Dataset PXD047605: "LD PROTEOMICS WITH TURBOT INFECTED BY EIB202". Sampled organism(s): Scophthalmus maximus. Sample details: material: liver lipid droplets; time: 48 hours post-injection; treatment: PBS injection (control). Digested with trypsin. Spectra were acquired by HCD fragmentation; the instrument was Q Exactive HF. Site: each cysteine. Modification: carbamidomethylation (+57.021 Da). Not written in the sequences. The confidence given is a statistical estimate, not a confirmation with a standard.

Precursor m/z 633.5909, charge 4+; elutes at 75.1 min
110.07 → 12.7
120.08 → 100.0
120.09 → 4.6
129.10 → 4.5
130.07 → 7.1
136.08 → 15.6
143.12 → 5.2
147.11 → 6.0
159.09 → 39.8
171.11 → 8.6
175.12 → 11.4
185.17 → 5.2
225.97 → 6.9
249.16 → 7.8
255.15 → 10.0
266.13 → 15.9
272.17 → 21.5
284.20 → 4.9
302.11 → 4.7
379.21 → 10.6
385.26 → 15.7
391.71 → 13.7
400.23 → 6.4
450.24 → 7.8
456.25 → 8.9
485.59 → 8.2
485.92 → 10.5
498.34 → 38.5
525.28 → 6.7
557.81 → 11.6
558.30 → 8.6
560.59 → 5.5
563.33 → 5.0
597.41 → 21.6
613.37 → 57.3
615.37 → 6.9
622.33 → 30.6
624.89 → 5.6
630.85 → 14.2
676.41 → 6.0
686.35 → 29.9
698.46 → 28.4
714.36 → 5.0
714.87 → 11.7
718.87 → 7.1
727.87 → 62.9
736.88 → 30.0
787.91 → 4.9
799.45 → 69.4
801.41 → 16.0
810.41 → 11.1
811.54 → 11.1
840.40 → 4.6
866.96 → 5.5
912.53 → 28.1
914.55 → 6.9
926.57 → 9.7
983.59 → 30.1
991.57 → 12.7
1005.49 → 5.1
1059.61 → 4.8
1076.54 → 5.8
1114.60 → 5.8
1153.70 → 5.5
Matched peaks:
y1: 175.12
y2: 272.17
y3: 385.26
y4: 498.34
y5: 613.37
y6: 799.45
y6 2+: 400.23
y7: 912.53
y8: 1059.61
b3: 266.13
b4: 379.21
b5: 450.24
b6: 563.33
b7: 676.41
b11: 1114.60
b11 2+: 557.81
b12 2+: 622.33
b13 2+: 686.35
b14 2+: 736.88
b15 2+: 810.41
b16 2+: 866.96
y2-NH3: 255.15
y6-NH3 2+: 391.71
b14-H2O 2+: 727.87
b15-H2O 2+: 801.41
int(WD): 302.11
Imm-H: 110.07
Imm-F: 120.08
Imm-W: 159.09
Possible peptides:
1. GAHLAIIHTAEEQTFLWDLLPR [secure, 99%]
Elemental formula: C117H179N31O32
Calculated monoisotopic mass: 2530.3332 Da
Mass error: +0.5 ppm
Intensity explained: 68%
Backbone bonds with an ion: 16 of 21
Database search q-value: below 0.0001